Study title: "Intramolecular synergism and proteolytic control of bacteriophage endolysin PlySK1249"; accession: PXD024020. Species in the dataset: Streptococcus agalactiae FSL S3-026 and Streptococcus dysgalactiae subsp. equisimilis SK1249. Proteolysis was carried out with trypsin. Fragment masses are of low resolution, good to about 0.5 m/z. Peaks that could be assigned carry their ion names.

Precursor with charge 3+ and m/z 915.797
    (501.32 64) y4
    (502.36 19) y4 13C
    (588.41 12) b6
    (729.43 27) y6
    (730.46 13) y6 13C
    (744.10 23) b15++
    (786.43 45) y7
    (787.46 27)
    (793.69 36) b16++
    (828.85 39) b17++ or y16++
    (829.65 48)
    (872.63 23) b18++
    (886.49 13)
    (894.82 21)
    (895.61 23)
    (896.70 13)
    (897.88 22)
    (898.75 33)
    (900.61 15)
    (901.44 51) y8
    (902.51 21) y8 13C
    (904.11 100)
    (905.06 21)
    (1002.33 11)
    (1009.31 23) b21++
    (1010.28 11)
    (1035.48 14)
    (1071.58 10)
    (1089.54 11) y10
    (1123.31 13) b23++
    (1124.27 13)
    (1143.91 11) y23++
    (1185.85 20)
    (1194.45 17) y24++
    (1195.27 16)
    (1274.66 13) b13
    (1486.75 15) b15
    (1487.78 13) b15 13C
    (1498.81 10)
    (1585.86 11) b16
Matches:
1. NMITGAAQMDGAILVVASTDGPMPQTR | 0.90
Mods: none
Formula: C114H193N33O39S3
Theoretical neutral mass: 2744.3296 Da
Intensity explained: 53%
Cleavages seen: 12 of 26
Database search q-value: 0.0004
Precursor neutral mass: 2744.369 Da
Residues the ladder does not order: N1-I3, G5-A6, A7-I13, L14-V15, P22-M23, P24-R27